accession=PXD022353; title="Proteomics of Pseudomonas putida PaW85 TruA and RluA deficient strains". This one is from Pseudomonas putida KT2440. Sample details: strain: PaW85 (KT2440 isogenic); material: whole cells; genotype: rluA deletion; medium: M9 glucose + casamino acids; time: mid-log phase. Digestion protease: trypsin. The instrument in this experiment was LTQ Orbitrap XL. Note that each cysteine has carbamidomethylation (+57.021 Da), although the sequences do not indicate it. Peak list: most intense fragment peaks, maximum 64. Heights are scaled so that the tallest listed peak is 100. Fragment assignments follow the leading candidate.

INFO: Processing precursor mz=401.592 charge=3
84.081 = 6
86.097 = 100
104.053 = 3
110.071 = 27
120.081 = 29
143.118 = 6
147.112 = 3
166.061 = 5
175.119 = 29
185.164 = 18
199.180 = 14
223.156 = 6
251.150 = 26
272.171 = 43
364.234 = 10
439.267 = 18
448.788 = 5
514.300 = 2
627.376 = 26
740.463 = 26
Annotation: 175.119 [y1], 272.171 [y2], 514.300 [y4], 627.376 [y5], 740.463 [y6], 439.267 [y7 2+], 185.164 [a2], 223.156 [int(IH-CO)], 251.150 [int(IH)], 364.234 [int(LIH)], 86.097 [L/I immonium], 110.071 [H immonium]
Top candidate: VLIHILIEPR
How sure: near certain, 99%
Bond coverage: 6 of 9
Taxon: Pseudomonas putida
Neutral mass: 1201.754 Da